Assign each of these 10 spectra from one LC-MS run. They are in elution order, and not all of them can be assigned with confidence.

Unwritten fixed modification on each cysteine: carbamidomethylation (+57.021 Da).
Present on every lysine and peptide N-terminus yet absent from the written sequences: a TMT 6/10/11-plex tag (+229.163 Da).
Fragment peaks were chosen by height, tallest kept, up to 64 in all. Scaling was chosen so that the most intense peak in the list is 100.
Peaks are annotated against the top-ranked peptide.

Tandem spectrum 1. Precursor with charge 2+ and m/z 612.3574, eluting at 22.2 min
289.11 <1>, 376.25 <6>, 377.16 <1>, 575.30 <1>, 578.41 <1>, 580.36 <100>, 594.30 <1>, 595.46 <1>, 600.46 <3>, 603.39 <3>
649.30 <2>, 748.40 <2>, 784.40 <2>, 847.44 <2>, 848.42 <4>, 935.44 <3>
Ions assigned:
ion	m/z
y1	376.25
b6	848.42
prec-H2O++	603.39
y5	748.40
b3	575.30
Proposed peptide: M(ox)VVASDK [0.90]

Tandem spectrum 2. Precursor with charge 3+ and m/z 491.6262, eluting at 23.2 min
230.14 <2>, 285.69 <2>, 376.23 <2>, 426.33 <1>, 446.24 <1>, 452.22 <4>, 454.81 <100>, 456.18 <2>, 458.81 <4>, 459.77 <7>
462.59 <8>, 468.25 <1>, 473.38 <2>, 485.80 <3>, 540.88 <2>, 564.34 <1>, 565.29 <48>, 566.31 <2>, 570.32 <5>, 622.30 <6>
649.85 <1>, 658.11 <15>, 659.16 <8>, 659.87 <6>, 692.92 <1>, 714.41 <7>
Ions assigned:
ion	m/z
y9++	565.29
y3	570.32
b7++	452.22
prec-H2O+++	485.80
y2	473.38
y3++	285.69
Proposed peptide: DLGHPGPPPK [0.90]

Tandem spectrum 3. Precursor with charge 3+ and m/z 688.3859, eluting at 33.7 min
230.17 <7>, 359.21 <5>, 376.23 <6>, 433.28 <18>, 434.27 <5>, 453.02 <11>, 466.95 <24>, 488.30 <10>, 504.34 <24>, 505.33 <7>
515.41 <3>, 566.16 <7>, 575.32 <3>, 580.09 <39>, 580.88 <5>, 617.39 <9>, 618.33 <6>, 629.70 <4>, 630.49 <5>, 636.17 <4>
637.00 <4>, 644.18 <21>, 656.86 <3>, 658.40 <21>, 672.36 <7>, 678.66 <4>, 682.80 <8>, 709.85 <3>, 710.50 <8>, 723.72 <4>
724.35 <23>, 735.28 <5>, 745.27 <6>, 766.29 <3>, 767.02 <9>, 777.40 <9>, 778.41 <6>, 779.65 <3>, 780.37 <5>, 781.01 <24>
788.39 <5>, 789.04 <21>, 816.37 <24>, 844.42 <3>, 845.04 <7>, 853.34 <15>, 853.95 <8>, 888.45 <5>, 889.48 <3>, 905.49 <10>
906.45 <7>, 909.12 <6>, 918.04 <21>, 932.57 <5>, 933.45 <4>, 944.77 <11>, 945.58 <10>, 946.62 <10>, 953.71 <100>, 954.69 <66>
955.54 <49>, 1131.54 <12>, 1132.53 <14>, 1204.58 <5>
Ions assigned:
ion	m/z
b6++	580.09
b4++	466.95
b10++	816.37
y3	504.34
b8++	724.35
b7++	644.18
y2	433.28
y11++	853.34
y8	1131.54
b2	488.30
y6	905.49
y4	617.39
y5	777.40
y3 iso1	505.33
y6 iso1	906.45
y1	376.23
b4	932.57
y2 iso1	434.27
b9++	780.37
y6-NH3	888.45
y10++	788.39
y6-NH3 iso1	889.48
b3	575.32
b5++	515.41
Proposed peptide: EESKPEQCLAGK [0.99]

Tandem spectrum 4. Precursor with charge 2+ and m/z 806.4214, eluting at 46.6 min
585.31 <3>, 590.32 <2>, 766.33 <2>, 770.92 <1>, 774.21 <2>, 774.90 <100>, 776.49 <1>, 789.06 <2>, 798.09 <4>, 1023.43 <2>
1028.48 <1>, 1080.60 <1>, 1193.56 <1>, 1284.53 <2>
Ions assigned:
ion	m/z
y10++	585.31
y9-NH3	1023.43
Proposed peptide: VNEM(ox)IVTGQYGR [0.60]

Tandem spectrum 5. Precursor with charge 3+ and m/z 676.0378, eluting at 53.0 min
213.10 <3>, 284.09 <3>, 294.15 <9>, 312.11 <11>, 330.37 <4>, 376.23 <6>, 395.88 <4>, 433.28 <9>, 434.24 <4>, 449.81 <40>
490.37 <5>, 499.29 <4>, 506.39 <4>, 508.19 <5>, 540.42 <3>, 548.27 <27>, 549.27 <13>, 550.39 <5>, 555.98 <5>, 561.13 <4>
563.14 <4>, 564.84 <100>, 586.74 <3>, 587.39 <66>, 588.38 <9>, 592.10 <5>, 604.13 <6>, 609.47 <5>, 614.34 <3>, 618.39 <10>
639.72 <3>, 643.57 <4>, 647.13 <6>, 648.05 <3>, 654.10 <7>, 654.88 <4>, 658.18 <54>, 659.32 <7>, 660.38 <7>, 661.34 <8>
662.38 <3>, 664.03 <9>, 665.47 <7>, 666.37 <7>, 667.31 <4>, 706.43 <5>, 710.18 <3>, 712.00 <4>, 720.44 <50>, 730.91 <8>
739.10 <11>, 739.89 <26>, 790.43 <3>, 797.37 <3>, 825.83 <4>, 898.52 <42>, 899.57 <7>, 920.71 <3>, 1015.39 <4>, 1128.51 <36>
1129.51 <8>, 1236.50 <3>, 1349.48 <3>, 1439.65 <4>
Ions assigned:
ion	m/z
b8++	564.84
y3	587.39
b11++	720.44
y6	898.52
y6++	449.81
b8	1128.51
y3++	294.15
y3 iso1	588.38
b8 iso1	1129.51
y6 iso1	899.57
y1	376.23
b8-H2O++	555.98
y2	490.37
b11	1439.65
b7	1015.39
a1	330.37
b7-H2O++	499.29
y7++	506.39
b3	614.34
Proposed peptide: QQQEGTNLPDVPNK [0.99]

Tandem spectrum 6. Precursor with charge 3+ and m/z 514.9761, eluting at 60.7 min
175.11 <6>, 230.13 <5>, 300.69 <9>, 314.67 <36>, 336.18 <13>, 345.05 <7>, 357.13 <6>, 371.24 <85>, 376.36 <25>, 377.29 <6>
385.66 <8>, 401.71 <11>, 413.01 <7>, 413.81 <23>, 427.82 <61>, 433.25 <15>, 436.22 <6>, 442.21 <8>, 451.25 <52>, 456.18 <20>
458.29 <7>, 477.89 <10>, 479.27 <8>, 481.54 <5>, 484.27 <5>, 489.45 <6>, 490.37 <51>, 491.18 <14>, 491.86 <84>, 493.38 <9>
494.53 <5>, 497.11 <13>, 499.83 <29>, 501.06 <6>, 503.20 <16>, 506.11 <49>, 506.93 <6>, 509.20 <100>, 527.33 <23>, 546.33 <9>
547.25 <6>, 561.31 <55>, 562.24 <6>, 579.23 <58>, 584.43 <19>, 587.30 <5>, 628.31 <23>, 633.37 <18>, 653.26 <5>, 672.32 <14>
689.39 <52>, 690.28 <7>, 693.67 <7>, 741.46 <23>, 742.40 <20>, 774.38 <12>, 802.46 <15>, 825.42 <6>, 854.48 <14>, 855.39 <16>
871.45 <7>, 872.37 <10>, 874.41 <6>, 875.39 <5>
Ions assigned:
ion	m/z
prec-H2O+++	509.20
b4++	371.24
b6++	491.86
b5++	427.82
y3	561.31
y4	689.39
y2	490.37
b3++	314.67
y1	376.36
b4	741.46
b3	628.31
b8++	584.43
y5	802.46
y4-NH3	672.32
b5	854.48
y5++	401.71
y6++	458.29
y4 iso1	690.28
y3 iso1	562.24
y1 iso1	377.29
Proposed peptide: NFHLIQANK [0.99]

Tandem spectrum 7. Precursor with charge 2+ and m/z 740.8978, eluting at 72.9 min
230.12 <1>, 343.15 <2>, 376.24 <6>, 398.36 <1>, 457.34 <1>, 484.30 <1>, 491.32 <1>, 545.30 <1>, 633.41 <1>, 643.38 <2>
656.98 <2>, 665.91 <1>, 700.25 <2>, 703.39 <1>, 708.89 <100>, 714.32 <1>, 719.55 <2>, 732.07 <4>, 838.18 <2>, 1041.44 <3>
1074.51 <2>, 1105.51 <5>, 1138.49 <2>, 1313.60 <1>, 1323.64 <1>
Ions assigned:
ion	m/z
y1	376.24
b7	1105.51
prec-H2O++	732.07
y7	1138.49
b3	643.38
y2	491.32
Proposed peptide: INWAM(ox)EDK [0.90]

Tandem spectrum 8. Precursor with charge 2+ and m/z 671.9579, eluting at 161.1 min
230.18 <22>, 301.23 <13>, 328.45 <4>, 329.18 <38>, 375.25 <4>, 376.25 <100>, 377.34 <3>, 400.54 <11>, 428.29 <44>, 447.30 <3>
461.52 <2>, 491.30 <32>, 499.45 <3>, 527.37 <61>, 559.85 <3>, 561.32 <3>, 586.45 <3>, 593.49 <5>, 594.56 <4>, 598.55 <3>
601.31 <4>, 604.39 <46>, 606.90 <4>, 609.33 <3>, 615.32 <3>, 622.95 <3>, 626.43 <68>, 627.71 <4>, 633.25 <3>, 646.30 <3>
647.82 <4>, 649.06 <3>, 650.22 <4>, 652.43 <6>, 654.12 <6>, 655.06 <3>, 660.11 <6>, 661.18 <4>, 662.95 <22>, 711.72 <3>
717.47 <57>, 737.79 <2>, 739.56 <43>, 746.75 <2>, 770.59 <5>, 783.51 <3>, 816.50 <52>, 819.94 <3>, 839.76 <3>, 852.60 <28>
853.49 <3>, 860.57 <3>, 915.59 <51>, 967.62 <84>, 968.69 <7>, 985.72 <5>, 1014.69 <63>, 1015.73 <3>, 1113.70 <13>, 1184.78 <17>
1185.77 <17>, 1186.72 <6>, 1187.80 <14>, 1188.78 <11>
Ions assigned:
ion	m/z
y1	376.25
b7	967.62
b4	626.43
y7	1014.69
b3	527.37
y4	717.47
y5	816.50
y6	915.59
y3	604.39
b2	428.29
b5	739.56
b1	329.18
y2	491.30
b6	852.60
prec-H2O++	662.95
a1	301.23
b7 iso1	968.69
y3-H2O	586.45
a3	499.45
y7 iso1	1015.73
y1 iso1	377.34
b6 iso1	853.49
Proposed peptide: VVVVILDK [0.99]

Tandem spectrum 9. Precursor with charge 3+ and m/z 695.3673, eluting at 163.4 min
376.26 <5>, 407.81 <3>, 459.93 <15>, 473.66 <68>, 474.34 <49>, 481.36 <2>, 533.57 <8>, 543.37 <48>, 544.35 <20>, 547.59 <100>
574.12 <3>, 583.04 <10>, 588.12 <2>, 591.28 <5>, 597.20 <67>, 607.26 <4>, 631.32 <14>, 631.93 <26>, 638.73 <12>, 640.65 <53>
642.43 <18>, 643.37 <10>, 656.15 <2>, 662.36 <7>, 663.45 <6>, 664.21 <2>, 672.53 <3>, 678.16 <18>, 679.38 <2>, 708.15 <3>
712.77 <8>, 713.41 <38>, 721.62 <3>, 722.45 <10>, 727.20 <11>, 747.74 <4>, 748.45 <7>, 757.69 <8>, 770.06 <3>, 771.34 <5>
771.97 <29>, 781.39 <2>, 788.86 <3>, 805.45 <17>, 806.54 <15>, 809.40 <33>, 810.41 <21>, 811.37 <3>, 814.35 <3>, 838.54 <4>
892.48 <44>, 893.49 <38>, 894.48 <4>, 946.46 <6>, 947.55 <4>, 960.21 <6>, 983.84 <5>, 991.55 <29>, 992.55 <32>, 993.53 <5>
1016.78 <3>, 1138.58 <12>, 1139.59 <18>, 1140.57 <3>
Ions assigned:
ion	m/z
b7++	547.59
b6++	473.66
b8++	597.20
b9++	640.65
y5	543.37
y8	892.48
b5	809.40
y9	991.55
b5 iso1	810.41
y5 iso1	544.35
y6	642.43
y7	805.45
b9-H2O++	631.32
y10	1138.58
y11++	638.73
y6 iso1	643.37
b10-H2O++	712.77
b4	662.36
b6	946.46
b3	591.28
b11++	771.34
b6 iso1	947.55
a5	781.39
Proposed peptide: TMEAFHFVSYVPITGR [0.99]

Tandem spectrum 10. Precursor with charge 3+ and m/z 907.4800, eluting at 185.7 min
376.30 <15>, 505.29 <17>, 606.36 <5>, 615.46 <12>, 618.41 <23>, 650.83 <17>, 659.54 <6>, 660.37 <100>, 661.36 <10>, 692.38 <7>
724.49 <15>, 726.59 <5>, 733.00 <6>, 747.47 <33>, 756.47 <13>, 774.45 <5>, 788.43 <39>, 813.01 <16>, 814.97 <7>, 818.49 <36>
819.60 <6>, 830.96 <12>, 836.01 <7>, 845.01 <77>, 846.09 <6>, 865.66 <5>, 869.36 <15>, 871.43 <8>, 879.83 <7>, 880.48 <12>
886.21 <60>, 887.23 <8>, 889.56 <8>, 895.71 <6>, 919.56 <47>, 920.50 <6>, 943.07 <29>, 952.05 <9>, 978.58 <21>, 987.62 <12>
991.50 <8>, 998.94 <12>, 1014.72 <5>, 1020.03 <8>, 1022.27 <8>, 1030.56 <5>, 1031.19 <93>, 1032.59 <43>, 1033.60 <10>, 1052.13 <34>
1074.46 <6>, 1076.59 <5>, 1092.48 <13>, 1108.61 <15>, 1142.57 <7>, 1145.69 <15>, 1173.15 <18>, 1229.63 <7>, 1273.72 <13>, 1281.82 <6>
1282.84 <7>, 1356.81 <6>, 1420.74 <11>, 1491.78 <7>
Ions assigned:
ion	m/z
b4	660.37
y16++	1031.19
b13++	845.01
y6	919.56
y7	1032.59
b12++	788.43
y5	818.49
b17++	1052.13
y4	747.47
b15-H2O++	943.07
y3	618.41
b16-H2O++	978.58
b19++	1173.15
b10++	650.83
y2	505.29
y8	1145.69
y1	376.30
b18++	1108.61
b11++	724.49
y9	1273.72
b8	1092.48
b16++	987.62
b9++	615.46
y10	1420.74
y7 iso1	1033.60
b4 iso1	661.36
b15++	952.05
y16-H2O++	1022.27
b7	991.50
y12++	814.97
y11	1491.78
b9	1229.63
b13-H2O++	836.01
y6 iso1	920.50
y5 iso1	819.60
b8-H2O	1074.46
y13++	865.66
Proposed peptide: DSLDPSFTHAM(ox)QLLTAEIEK [0.99]

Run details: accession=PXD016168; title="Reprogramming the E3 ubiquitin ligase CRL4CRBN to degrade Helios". Sample source (organism): Homo sapiens. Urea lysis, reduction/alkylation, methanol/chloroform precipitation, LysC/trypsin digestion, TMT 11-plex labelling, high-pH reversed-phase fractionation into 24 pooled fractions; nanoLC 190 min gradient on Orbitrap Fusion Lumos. The proteins underwent trypsin digestion. Spectra were acquired by CID fragmentation; the instrument was Orbitrap Fusion Lumos. The fragment scans are low resolution (about ±0.5 m/z).